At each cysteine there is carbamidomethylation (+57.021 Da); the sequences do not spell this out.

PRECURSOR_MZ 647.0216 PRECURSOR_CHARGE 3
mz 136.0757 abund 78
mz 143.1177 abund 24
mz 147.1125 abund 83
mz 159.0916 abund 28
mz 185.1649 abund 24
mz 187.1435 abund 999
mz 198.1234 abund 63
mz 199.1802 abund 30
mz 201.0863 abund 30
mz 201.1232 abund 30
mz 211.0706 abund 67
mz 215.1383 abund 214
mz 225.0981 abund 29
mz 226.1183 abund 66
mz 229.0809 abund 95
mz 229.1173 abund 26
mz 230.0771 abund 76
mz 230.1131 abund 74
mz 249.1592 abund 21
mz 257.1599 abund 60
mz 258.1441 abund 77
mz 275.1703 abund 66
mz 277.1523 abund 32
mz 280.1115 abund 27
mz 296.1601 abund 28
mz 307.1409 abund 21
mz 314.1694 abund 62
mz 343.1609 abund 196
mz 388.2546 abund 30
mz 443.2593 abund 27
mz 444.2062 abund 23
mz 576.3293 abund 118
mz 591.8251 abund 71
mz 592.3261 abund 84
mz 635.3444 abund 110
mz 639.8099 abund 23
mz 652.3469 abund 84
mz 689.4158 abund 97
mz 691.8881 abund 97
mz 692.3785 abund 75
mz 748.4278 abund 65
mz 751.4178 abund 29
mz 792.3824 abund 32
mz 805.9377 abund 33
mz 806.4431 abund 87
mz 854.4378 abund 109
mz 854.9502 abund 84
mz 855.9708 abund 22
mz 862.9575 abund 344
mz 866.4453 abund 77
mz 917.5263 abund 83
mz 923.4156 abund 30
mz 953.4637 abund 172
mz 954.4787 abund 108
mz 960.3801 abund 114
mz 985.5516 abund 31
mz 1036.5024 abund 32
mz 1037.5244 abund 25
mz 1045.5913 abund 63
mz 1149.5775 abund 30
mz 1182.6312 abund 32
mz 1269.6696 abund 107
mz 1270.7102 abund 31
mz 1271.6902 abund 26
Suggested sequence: TLNDLISHQDILSTIQK
Chance of being right: 99%
Theoretical neutral mass: 1938.0422 Da | Measured neutral mass: 1938.043 Da | Stretches of unproven order: T1-L2, D10-I11, S13-T14
Assignments:
y1: 147.1125
a2: 187.1435
internal IS: 201.1232
b2: 215.1383
internal SH: 225.0981
internal DL: 229.1173
internal ND: 230.0771
y2-H2O: 257.1599
y2-NH3: 258.1441
y2: 275.1703
internal LND: 343.1609
y3: 388.2546
b4: 444.2062
y5: 576.3293
y10^2: 591.8251
y10^2+i: 592.3261
y11^2: 635.3444
y6: 689.4158
y12^2: 691.8881
y13^2: 748.4278
y14^2: 805.9377
y15-NH3^2: 854.4378
y15^2: 862.9575
y8: 917.5263
y9: 1045.5913
y10: 1182.6312
y11: 1269.6696

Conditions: Sample origin: Homo sapiens. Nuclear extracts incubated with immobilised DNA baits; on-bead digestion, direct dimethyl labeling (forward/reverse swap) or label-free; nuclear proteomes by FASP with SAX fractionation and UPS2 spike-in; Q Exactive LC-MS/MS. The sample: strain: K562; treatment: none (nuclear proteome); extract: nuclear extract, FASP digest; method: label-free, SAX fractionation; fraction: SAX pH 5. The peptide ions were fragmented by HCD.